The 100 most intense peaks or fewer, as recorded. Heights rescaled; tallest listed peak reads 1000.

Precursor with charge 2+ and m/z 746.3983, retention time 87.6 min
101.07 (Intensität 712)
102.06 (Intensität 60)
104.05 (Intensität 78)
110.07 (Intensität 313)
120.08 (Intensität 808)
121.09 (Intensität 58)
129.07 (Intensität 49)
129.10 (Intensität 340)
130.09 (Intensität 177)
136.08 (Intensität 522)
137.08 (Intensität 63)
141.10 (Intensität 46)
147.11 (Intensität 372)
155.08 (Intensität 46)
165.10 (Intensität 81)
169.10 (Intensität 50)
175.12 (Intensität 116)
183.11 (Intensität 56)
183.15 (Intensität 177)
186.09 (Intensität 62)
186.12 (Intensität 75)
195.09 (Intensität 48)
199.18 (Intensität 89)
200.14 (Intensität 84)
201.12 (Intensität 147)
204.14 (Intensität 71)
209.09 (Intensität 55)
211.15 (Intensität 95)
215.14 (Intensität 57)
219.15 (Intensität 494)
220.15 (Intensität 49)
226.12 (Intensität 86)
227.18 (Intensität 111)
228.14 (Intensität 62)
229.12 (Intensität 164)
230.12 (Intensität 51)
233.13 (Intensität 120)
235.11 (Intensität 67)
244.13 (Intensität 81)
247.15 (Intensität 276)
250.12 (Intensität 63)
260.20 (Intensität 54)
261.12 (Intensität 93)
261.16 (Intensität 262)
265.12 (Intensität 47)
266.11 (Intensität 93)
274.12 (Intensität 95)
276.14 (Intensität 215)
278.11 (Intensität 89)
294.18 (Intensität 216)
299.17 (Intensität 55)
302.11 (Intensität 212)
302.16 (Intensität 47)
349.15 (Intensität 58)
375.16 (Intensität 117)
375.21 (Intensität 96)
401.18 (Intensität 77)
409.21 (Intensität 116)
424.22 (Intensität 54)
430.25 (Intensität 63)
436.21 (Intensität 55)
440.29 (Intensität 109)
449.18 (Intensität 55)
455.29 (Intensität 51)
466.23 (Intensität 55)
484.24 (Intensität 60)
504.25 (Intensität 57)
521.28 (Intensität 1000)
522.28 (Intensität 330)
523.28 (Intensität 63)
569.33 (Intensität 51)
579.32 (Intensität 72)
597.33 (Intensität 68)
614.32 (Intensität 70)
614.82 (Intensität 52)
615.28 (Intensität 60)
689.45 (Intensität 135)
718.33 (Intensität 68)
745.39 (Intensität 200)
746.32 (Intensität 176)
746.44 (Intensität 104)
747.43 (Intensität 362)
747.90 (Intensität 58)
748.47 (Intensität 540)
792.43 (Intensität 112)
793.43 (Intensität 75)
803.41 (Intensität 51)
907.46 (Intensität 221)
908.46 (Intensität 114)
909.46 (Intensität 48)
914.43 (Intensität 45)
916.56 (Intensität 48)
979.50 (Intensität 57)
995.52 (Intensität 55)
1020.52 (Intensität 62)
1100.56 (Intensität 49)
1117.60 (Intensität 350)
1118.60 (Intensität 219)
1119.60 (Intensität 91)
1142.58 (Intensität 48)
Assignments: [(521.28, "y4"), (120.08, "immonium F"), (101.07, "immonium Q"), (136.08, "immonium Y"), (219.15, "a2"), (147.11, "y1"), (1117.60, "y10"), (129.10, "y1-H2O"), (522.28, "y4 iso1"), (247.15, "b2"), (261.16, "y2"), (907.46, "y8"), (1118.60, "y10 iso1"), (130.09, "y1-NH3"), (908.46, "y8 iso1"), (792.43, "y7"), (375.21, "b3"), (1119.60, "y10 iso2"), (244.13, "y2-NH3"), (614.32, "y11-H2O++"), (523.28, "y4 iso2"), (137.08, "immonium Y iso1"), (484.24, "int(PLN[Deamidated]GT)"), (121.09, "immonium F iso1"), (424.22, "y3"), (614.82, "y11-H2O++ iso1"), (220.15, "a2 iso1"), (1100.56, "y10-NH3"), (909.46, "y8 iso2")]
Candidate peptides:
#1 VFQPLN[Deamidated]GTIPYNK (0.98)
Molecular formula: C70H106N16O20 | Calculated mass: 1490.7769 Da | Share of listed intensity explained: 51% | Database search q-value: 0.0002 | Organism: Candida albicans | Observed mass: 1490.782 Da

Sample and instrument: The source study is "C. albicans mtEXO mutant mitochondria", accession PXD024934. The sample is from Candida albicans. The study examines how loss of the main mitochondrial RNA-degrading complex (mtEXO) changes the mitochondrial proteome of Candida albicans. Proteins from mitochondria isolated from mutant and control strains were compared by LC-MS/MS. Proteins were cut into peptides with trypsin. Measured on LTQ Orbitrap Elite (HCD).